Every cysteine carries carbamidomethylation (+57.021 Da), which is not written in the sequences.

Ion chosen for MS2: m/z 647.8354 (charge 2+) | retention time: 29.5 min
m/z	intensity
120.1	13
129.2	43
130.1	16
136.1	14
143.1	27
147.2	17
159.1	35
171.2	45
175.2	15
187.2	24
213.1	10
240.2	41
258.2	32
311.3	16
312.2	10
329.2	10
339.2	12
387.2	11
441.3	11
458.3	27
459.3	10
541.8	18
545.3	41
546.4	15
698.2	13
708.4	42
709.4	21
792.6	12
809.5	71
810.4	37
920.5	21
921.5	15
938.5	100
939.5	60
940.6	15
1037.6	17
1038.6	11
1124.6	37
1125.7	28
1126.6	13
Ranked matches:
1. VASVETYSPVSR: secure, 99%
Molecular formula: C56H91N15O20 | Error: -0.2 ppm | Explained intensity: 73% | Bond coverage: 8 of 11 | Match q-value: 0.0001 | From protein: Uncharacterized protein (A0A913YMC4) | Observed mass: 1293.656 Da
Interpreted peaks:
120.1	13	?
129.2	43	?
130.1	16	?
136.1	14	imm(Y)
143.1	27	a2
147.2	17	?
159.1	35	?
171.2	45	b2
175.2	15	y1
187.2	24	?
213.1	10	?
240.2	41	b3-H2O
258.2	32	b3
311.3	16	?
312.2	10	?
329.2	10	a4
339.2	12	b4-H2O
387.2	11	?
441.3	11	y4-NH3
458.3	27	y4
459.3	10	y4 M+1
541.8	18	?
545.3	41	y5
546.4	15	y5 M+1
698.2	13	?
708.4	42	y6
709.4	21	y6 M+1
792.6	12	?
809.5	71	y7
810.4	37	y7 M+1
920.5	21	y8-H2O
921.5	15	?
938.5	100	y8
939.5	60	y8 M+1
940.6	15	?
1037.6	17	y9
1038.6	11	y9 M+1
1124.6	37	y10
1125.7	28	y10 M+1
1126.6	13	?

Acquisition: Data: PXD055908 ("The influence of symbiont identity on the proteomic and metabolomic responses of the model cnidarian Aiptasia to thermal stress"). Taxon: Exaiptasia diaphana. Conditions of this sample: material: host tissue fraction (symbionts removed). Proteins were proteolysed with trypsin. These are HCD spectra acquired on Orbitrap Fusion Lumos. Low-resolution MS/MS; allow 0.5 m/z on fragment masses.